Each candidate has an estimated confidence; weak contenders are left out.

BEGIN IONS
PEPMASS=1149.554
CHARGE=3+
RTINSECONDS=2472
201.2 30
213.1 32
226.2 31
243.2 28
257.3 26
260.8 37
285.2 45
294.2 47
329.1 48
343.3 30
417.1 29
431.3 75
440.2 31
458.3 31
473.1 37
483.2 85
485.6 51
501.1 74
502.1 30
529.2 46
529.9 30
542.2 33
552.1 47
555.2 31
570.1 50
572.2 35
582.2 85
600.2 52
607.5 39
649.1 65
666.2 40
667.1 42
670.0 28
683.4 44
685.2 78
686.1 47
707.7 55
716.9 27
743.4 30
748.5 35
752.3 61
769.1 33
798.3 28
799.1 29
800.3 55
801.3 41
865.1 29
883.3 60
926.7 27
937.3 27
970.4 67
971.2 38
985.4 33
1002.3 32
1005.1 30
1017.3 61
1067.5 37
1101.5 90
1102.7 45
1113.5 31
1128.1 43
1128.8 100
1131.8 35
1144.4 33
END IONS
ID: KAEEAGVDAVMLVTPYYNKPSQEGM[Oxidation]YQHFK
Chance of being right: 0.90
Modifications: oxidation on M25 | Elemental formula: C154H232N38O48S2 | Calculated monoisotopic mass: 3445.6323 Da | Intensity explained: 25% | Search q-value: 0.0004 | Protein: 4-hydroxy-tetrahydrodipicolinate synthase (dapA, Q04796) | Residues: 92-121 | Organism: Bacillus subtilis | Measured neutral mass: 3445.640 Da | Residues the ladder does not order: K1-E3, E4-A5, G6-V7, A9-V10, L12-V13, P15-Q22, E23-H28, F29-K30
Interpreted peaks:
1101.5  b11
685.2  b7
970.4  b10
1017.3  y16(2+)
883.3  y22(3+)
800.3  b8
329.1  b3
294.2  y2
529.2  b5
1102.7  b11 13C
1067.5  y17(2+)
343.3  b7(2+)
798.3  b22(3+)

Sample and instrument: Derived from Bacillus subtilis subsp. subtilis NCIB 3610 = ATCC 6051 = DSM 10. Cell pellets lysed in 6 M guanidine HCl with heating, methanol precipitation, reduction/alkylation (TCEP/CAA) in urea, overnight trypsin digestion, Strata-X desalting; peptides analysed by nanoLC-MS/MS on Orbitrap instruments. Conditions of this sample: strain: NCIB 3610; material: pellicle biofilm cells; time: 32 h. Digestion protease: trypsin. MS/MS fragmentation: HCD. MS2 resolution: low (0.5 m/z tolerance).